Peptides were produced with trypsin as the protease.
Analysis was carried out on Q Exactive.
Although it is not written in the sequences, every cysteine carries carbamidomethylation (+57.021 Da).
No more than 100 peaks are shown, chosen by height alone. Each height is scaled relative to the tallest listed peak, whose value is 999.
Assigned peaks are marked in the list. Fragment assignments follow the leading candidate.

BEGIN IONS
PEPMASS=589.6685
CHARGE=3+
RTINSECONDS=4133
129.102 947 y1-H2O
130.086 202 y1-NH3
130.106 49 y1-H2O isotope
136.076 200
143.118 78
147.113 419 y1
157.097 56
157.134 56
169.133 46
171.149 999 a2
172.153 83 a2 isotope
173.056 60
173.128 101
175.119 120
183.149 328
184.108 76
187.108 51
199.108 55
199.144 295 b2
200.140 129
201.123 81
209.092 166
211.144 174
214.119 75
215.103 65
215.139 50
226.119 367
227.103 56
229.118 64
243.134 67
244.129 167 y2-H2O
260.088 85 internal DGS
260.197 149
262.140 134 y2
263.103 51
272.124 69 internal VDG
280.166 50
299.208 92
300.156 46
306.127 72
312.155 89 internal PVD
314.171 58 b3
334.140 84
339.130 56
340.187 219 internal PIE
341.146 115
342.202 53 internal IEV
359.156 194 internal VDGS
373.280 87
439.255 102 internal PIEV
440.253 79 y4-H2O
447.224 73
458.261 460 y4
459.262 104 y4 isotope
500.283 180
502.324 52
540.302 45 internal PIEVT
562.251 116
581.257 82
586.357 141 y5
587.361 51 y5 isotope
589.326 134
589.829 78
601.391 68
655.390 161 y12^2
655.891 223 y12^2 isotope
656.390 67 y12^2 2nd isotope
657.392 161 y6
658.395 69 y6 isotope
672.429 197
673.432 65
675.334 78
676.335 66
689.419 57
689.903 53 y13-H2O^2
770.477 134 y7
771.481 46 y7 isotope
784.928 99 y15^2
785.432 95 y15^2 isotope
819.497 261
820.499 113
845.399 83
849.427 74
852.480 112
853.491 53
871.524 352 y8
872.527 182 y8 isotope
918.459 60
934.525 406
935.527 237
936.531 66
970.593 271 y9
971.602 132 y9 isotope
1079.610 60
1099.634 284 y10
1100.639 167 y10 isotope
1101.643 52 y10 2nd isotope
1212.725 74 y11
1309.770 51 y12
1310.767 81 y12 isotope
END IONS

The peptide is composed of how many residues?
The peptide is 17 residues long.

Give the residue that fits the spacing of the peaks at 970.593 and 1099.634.
The gap amounts to 129.041; the matching residue is glutamate (E) at residue mass 129.043.

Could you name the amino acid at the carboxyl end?
K, that is, lysine.

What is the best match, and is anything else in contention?
VVDGSPIEVTLAKPVDK
ID confidence: 0.99
Probable second peptide in the scan: VGGIYTVIQTK [z=2] - 157.097 [b2], 214.119 [b3], 689.419 [y6], 852.480 [y7], 1079.610 [y10]